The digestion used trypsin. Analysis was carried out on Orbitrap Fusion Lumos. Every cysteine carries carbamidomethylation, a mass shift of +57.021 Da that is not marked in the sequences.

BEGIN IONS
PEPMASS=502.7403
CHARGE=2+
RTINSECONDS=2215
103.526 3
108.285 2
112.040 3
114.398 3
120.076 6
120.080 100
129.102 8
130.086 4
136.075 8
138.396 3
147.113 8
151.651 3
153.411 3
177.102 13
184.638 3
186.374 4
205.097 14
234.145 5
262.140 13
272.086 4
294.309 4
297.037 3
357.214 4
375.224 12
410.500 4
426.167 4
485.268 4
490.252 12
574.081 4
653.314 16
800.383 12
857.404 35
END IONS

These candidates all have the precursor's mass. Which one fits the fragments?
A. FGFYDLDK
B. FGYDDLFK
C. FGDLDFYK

A, which is FGFYDLDK.

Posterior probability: 0.99
Peaks accounted for:
immonium F: 120.080
y1-H2O: 129.102
y1-NH3: 130.086
immonium Y: 136.075
y1: 147.113
a2: 177.102
b2: 205.097
y2: 262.140
y3-H2O: 357.214
y3: 375.224
int. FYD: 426.167
y4: 490.252
y5: 653.314
y6: 800.383
y7: 857.404